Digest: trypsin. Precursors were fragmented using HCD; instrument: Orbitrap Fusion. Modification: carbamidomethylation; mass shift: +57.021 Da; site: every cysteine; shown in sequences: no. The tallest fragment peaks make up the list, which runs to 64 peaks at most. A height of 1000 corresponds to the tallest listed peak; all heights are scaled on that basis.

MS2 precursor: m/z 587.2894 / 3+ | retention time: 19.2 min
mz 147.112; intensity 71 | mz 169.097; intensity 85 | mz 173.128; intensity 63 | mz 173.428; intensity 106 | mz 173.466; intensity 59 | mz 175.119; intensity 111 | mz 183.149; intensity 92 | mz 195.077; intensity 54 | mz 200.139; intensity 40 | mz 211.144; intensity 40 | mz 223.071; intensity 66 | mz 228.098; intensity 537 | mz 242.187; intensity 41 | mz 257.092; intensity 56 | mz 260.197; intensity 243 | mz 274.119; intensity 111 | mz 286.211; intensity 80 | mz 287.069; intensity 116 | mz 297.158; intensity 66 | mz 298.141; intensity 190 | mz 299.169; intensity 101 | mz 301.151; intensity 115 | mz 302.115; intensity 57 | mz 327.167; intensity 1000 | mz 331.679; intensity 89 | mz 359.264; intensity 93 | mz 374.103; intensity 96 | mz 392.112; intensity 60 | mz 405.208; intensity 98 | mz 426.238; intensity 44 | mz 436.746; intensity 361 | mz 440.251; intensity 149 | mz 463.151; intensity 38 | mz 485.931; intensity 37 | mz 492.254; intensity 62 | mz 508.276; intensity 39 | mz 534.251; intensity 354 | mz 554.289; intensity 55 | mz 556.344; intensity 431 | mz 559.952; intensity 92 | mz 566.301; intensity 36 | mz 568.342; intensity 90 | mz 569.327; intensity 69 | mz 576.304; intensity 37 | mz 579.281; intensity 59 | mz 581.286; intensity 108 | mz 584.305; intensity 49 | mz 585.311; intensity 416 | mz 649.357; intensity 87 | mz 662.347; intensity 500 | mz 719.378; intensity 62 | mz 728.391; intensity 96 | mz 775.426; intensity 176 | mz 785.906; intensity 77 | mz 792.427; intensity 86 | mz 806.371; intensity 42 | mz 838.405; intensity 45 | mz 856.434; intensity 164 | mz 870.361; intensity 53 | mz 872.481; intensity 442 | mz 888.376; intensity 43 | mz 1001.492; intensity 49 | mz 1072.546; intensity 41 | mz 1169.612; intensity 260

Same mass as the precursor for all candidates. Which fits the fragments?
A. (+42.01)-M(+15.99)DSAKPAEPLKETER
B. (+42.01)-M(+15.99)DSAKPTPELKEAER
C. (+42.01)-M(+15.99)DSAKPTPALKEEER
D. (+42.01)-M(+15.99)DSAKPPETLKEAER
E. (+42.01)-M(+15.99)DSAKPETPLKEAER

A fits best. b and y ion matches: 16 for A, 9 for B, 9 for C, 9 for D and 9 for E.

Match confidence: probable, 90%
Labelled peaks:
175.12 y1
405.21 y3
534.25 y4
662.35 y5
331.68 y5++
775.43 y6
872.48 y7
436.75 y7++
1169.61 y10
585.31 y10++
649.36 y11++
728.39 y13++
485.93 y13+++
785.91 y14++
392.11 b3
463.15 b4
888.38 b8
492.25 y8-H2O++
576.30 y10-H2O++
719.38 y13-H2O++
287.07 b2-H2O
374.10 b3-H2O
870.36 b8-H2O
581.29 precursor-H2O+++
169.10 int PA
183.15 int PL-CO
200.14 int AK
211.14 int PL
242.19 int LK
298.14 int PAE
508.28 int PAEPL
569.33 int PLKET